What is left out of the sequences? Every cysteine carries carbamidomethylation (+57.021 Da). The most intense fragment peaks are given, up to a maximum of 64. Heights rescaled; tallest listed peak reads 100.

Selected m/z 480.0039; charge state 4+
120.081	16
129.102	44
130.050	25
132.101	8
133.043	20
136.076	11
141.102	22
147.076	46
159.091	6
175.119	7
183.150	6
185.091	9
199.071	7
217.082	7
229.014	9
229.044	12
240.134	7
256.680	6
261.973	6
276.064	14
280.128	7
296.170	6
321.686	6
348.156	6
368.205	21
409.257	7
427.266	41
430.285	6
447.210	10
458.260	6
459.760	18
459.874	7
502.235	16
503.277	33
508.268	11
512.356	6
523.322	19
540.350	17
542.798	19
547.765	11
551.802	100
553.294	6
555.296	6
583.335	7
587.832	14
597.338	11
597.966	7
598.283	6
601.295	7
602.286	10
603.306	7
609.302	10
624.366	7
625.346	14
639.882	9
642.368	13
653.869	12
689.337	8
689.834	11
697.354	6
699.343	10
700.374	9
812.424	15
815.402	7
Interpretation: unassigned
Observed mass: 1915.986 Da

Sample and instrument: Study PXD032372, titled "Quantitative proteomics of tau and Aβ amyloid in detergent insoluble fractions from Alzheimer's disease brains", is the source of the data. Organism: Homo sapiens. Experimental condition: material: frontal cortex; clinical group: Alzheimer's disease. Enzyme: Lys-N. Fragmentation: HCD; instrument: Orbitrap Eclipse.